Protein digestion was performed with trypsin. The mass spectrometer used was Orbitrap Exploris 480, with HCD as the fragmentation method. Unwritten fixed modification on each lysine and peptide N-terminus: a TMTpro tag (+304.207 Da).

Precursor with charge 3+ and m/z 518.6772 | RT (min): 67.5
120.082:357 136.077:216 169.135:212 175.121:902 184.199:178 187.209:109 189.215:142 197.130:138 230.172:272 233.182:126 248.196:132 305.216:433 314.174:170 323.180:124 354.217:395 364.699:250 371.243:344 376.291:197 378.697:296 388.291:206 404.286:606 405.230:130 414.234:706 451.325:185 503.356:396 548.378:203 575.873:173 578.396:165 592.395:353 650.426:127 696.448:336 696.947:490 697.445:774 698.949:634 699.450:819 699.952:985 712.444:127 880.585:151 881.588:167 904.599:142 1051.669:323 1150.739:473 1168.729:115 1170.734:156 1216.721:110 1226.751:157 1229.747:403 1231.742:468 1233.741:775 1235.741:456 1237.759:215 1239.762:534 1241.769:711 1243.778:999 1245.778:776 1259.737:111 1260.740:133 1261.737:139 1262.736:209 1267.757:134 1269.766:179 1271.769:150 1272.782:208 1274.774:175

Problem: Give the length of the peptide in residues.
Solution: 8 amino acid residues.

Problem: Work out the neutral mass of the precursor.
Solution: 1553.010 Da, where the mass equals 3 times (m/z − 1.00728).

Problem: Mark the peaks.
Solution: imm. F at 120.082; y1 at 175.121; cleaved tag at 305.216; y3-NH3 at 354.217; y3 at 371.243; a1 at 376.291; b1 at 404.286; b2 at 503.356; y7²⁺ at 575.873; b5²⁺ at 592.395; b3 at 650.426; y5 at 904.599; y6 at 1051.669; y7 at 1150.739

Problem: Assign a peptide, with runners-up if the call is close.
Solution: VVFTKPVR
Probability correct: 99%